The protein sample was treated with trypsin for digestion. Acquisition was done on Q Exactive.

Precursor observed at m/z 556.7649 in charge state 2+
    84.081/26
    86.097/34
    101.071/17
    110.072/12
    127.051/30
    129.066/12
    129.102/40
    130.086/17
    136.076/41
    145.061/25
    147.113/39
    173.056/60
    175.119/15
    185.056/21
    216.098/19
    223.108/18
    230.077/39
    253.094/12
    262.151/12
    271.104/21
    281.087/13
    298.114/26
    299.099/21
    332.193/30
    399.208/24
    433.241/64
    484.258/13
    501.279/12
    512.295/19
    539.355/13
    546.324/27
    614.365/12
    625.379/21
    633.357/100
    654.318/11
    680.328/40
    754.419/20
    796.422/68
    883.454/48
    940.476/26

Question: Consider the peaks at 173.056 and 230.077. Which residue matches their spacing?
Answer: The separation is 57.021, consistent with glycine (G) at residue mass 57.021.

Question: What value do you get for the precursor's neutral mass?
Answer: With 1.00728 as the proton mass, (m/z − 1.00728) × 2 = 1111.515 Da.

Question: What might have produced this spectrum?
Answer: GDGSYSITGQK (almost certain)

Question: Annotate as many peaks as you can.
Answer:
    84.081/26 imm. K-NH3
    86.097/34 imm. L/I
    101.071/17 imm. Q
    110.072/12 n/a
    127.051/30 n/a
    129.066/12 n/a
    129.102/40 y1-H2O
    130.086/17 y1-NH3
    136.076/41 imm. Y
    145.061/25 a2
    147.113/39 y1
    173.056/60 b2
    175.119/15 n/a
    185.056/21 n/a
    216.098/19 n/a
    223.108/18 n/a
    230.077/39 b3
    253.094/12 n/a
    262.151/12 n/a
    271.104/21 n/a
    281.087/13 n/a
    298.114/26 n/a
    299.099/21 b4-H2O
    332.193/30 y3
    399.208/24 n/a
    433.241/64 y4
    484.258/13 n/a
    501.279/12 n/a
    512.295/19 n/a
    539.355/13 n/a
    546.324/27 y5
    614.365/12 n/a
    625.379/21 n/a
    633.357/100 y6
    654.318/11 n/a
    680.328/40 n/a
    754.419/20 n/a
    796.422/68 y7
    883.454/48 y8
    940.476/26 y9

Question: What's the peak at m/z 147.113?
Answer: The peak at m/z 147.113 is assigned to y1, which represents the last residue (K), charge 1+.

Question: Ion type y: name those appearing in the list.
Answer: y1, y3, y4, y5, y6, y7, y8 and y9.

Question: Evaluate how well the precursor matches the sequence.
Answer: The computed m/z is 556.7646; the error is therefore +0.6 ppm.

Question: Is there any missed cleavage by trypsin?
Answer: No missed cleavages.